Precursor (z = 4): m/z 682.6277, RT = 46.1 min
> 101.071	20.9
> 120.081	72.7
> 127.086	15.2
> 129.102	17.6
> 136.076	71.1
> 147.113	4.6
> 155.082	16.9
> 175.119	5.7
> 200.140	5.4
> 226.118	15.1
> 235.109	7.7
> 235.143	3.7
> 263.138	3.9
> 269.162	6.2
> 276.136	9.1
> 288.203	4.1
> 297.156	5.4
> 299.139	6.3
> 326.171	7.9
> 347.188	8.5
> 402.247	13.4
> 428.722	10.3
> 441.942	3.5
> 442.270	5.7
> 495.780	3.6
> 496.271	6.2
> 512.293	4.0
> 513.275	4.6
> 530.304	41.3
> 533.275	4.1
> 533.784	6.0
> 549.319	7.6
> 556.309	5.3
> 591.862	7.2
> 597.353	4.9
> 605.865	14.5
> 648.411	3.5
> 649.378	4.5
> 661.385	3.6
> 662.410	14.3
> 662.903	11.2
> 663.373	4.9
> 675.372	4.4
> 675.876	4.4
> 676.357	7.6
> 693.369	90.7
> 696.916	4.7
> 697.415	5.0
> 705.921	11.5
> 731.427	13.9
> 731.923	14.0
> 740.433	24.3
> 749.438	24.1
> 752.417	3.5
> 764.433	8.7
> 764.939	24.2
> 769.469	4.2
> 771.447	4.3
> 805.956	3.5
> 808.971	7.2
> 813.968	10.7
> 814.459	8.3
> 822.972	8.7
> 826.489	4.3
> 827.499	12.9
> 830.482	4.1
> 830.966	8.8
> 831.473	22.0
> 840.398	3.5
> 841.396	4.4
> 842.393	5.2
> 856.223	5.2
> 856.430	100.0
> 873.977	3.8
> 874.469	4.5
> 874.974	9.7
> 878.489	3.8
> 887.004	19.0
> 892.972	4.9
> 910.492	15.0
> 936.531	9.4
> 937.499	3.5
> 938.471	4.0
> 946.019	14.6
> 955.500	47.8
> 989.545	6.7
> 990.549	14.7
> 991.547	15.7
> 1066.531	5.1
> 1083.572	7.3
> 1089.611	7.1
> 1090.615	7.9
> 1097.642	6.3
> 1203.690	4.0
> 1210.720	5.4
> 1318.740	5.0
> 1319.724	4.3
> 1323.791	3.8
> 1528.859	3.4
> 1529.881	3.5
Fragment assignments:
* 175.119 = y1 +R
* 288.203 = y2 +L
* 402.247 = y3 +N
* 530.304 = y4 +Q
* 693.369 = y5 +Y
* 347.188 = y5^2+
* 856.430 = y6 +Y
* 428.722 = y6^2+
* 955.500 = y7 +V
* 1083.572 = y8 +Q
* 200.140 = b2 +AK
* 442.270 = b4 +EL
* 556.309 = b5 +N
* 771.447 = b7 +SK
* 1097.642 = b10 +LNV
* 549.319 = b10^2+
* 1210.720 = b11 +L
* 605.865 = b11^2+
* 1323.791 = b12 +L
* 662.410 = b12^2+
* 441.942 = b12^3+
* 705.921 = b13^2+ +S
* 749.438 = b14^2+ +S
* 822.972 = b15^2+ +F
* 887.004 = b16^2+ +Q
* 936.531 = b17^2+ +V
* 512.293 = y4-H2O
* 513.275 = y4-NH3
* 938.471 = y7-NH3
* 1066.531 = y8-NH3
* 1319.724 = y22-H2O^2+
* 597.353 = b11-NH3^2+
* 696.916 = b13-H2O^2+
* 697.415 = b13-NH3^2+
* 740.433 = b14-H2O^2+
* 813.968 = b15-H2O^2+
* 814.459 = b15-NH3^2+
* 878.489 = b16-NH3^2+
* 235.109 = internal SF
* 235.143 = internal VY-CO
* 263.138 = internal VY
* 276.136 = internal FQ
* 101.071 = immonium Q
* 120.081 = immonium F
* 136.076 = immonium Y
Call: AKELNSKLNVLLSSFQVYYQNLR [near certain]
Modified residues: none
Chemical formula: C124H199N33O36
Calculated mass: 2726.4755 Da
Explained intensity: 63%
Cleavages seen: 17 of 22
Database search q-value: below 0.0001
Neutral mass: 2726.482 Da
Order not shown by the fragments: A1-K2, E3-L4, S6-K7, L8-V10

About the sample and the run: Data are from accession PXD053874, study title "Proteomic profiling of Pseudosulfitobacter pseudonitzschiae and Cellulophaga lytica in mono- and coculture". Species in the dataset: Cellulophaga lytica and Pseudosulfitobacter pseudonitzschiae. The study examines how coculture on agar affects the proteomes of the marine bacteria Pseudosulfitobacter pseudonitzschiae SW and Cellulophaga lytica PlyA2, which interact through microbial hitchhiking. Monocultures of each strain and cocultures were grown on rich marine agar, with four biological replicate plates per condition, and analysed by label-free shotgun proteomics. Conditions of this sample: material: cells from agar colonies; medium: RMAR agar (1.2% agar). Proteins were subjected to digestion with trypsin. Precursors were fragmented using HCD; instrument: Orbitrap Exploris 480.